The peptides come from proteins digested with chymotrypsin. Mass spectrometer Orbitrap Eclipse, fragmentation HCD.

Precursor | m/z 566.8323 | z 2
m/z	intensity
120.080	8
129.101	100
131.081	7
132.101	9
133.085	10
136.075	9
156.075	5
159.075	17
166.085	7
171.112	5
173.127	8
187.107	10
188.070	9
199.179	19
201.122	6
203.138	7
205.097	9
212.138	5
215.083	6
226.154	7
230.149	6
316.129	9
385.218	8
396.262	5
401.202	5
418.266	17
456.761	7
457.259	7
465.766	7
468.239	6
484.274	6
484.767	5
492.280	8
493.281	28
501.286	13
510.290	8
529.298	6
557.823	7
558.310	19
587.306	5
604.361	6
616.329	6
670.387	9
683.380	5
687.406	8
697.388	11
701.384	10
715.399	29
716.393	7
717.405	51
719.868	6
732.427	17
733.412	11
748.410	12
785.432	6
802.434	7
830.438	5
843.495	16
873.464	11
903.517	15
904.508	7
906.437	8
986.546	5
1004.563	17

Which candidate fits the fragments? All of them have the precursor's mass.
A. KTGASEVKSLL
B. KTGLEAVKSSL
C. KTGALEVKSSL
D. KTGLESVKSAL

Candidate D, KTGLESVKSAL. For the b and y ions, the match counts are 5 for A, 8 for B, 5 for C and 14 for D.

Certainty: 99%
Fragment assignments: y1 at 132.101, y2 at 203.138, b2-H2O at 212.138, b2 at 230.149, TGLE internal at 401.202, y4 at 418.266, b9-H2O(2+) at 456.761, b9-H2O(2+) iso1 at 457.259, b9(2+) at 465.766, b10-H2O(2+) at 492.280, b10(2+) at 501.286, b5 at 529.298, parent-H2O(2+) at 557.823, y6 at 604.361, b6 at 616.329, a7 at 687.406, b7-H2O at 697.388, b7 at 715.399, y7 at 733.412, b8 at 843.495, y9 at 903.517, y10-H2O at 986.546, y10 at 1004.563